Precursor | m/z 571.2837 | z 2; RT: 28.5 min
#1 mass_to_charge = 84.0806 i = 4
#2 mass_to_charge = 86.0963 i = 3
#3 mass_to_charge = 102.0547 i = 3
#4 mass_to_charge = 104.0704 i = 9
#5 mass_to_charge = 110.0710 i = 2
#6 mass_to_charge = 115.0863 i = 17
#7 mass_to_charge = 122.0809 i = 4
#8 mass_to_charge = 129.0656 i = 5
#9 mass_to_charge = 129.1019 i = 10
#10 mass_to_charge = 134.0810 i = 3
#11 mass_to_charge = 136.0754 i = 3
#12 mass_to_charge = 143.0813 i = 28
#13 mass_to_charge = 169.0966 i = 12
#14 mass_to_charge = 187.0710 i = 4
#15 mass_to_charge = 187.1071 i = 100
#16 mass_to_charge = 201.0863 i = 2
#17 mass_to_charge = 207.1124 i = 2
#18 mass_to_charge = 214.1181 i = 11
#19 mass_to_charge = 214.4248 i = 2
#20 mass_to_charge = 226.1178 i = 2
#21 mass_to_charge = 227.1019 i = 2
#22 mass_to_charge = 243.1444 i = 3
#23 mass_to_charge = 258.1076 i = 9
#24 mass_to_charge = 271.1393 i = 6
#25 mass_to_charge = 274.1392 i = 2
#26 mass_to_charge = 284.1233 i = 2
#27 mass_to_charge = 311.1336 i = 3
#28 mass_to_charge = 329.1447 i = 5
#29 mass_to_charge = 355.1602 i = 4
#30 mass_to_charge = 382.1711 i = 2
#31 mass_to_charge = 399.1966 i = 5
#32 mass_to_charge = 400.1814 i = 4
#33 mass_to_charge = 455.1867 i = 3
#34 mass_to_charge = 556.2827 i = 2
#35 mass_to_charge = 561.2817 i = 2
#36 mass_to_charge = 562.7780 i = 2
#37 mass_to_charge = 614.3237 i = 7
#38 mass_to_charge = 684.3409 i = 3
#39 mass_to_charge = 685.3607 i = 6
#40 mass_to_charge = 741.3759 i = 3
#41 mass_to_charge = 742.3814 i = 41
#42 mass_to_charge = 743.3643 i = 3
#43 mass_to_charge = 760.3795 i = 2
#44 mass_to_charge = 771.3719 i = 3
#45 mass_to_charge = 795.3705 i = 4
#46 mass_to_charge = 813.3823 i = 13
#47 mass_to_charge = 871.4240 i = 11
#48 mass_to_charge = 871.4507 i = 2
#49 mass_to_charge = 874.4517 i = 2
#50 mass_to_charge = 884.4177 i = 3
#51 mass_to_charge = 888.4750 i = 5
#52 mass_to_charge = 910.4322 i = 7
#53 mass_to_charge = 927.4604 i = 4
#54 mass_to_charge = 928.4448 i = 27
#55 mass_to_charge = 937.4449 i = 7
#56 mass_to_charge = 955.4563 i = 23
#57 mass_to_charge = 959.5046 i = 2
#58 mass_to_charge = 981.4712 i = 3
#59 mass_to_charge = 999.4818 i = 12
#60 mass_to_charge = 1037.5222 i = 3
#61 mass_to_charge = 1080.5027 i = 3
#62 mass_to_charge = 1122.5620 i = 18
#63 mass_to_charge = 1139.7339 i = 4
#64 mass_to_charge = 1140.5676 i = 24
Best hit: AAAGEGARSPSPA (confidence 99%)
Error: +0.4 ppm
Explained intensity: 69%
Backbone bonds with an ion: 10 of 12
From protein: Magnesium transporter NIPA1 (NIPA1, Q7RTP0)
Taxon: Homo sapiens
Observed mass: 1140.553 Da
Order taken from the database: P12-A13
Ions assigned: 187.1071 y2; 274.1392 y3; 614.3237 y6; 685.3607 y7; 742.3814 y8; 871.4240 y9; 928.4448 y10; 999.4818 y11; 143.0813 b2; 214.1181 b3; 271.1393 b4; 400.1814 b5; 684.3409 b8; 771.3719 b9; 955.4563 b11; 169.0966 y2-H2O; 910.4322 y10-H2O; 981.4712 y11-H2O; 382.1711 b5-H2O; 937.4449 b11-H2O; 115.0863 a2; 243.1444 a4; 927.4604 a11; 129.0656 internal AG; 187.0710 internal GE; 258.1076 internal AGE; 329.1447 internal AAGE; 102.0547 immonium E

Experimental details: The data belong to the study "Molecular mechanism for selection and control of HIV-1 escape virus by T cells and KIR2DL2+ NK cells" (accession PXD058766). The study covers Homo sapiens and Human immunodeficiency virus 1. Sample conditions: strain: CD4.221-C*12:02; material: B lymphoblastoid cells; treatment: HIV-1 NL4-3 infection; genotype: virus wild type; time: 3 days post infection; extract: HLA class I peptides (W6/32 immunoprecipitation); fraction: even fraction pool. No protease was added before measurement. The mass spectrometer used for acquisition was Q Exactive HF.